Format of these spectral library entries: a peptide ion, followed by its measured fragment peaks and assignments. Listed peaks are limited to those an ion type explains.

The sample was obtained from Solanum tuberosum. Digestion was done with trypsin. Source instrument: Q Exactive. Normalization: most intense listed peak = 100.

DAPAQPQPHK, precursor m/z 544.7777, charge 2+
110.072 33 imm H
129.101 51 y1-H2O
147.111 27 y1
159.077 42 a2
187.071 13 b2
297.156 69 int PAQ
355.161 6 b4
381.225 79 y3
451.747 29 y8++
460.229 8 int PQPH
492.261 5 y4-NH3
522.269 6 int PAQPQ
606.336 100 y5
717.369 35 y6-NH3
805.431 33 y7
902.485 27 y8
Conf.: 0.99

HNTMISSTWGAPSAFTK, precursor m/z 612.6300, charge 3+
110.072 45 imm H
120.082 21 imm F
159.092 100 imm W
238.118 9 int APS-H2O
248.159 10 y2
252.109 18 b2
256.130 11 int APS
353.156 11 b3
395.230 10 y3
403.198 8 int PSAF
484.198 23 b4
597.281 20 b5
650.351 51 y6
666.303 10 b6-H2O
684.313 9 b6
721.383 8 y7
753.335 8 b7-H2O
778.412 41 y8
854.382 13 b8-H2O
964.490 9 y9
Conf.: 0.99